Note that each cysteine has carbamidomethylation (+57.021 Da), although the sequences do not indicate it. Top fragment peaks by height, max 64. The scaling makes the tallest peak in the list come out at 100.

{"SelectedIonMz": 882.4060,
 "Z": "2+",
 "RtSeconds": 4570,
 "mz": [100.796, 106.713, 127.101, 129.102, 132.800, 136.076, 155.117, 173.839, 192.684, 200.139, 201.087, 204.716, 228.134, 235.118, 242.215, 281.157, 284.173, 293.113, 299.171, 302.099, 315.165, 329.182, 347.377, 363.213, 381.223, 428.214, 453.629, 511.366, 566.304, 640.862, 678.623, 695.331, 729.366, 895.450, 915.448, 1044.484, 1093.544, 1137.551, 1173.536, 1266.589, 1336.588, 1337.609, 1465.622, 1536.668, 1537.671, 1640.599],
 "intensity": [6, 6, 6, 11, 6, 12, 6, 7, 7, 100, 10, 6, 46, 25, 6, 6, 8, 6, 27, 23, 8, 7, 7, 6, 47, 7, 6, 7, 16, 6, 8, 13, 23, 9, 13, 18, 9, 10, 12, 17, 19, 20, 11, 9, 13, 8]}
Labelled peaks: 284.173: y2, 381.223: y3, 566.304: y5, 729.366: y6, 915.448: y7, 1044.484: y8, 1173.536: y9, 1336.588: y10, 1465.622: y11, 1536.668: y12, 228.134: b2, 299.171: b3, 428.214: b4, 129.102: y1-H2O, 363.213: y3-H2O, 281.157: b3-H2O, 200.139: a2, 201.087: internal AE, 235.118: internal PH, 293.113: internal EY, 136.076: immonium Y, 1537.671: y12 13C
Possible sequences:
1. NIAEYEEWYGQPHK	99%
Modifications: none
Monoisotopic mass: 1762.7951 Da
Mass error: +1.3 ppm
Intensity explained: 68%
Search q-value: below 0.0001
Neutral mass: 1762.797 Da

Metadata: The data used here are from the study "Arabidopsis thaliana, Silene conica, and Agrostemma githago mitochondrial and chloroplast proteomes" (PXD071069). The sample: organism: Arabidopsis thaliana; strain: Col-0; material: purified chloroplasts from rosette leaves; time: about 9 weeks after sowing; medium: potting mix, short day (10 h light); extract: PreOmics iST lysis, S-trap tryptic digest. Proteolysis was carried out with trypsin. The fragmentation method was HCD, and the measurements were made on Q Exactive HF.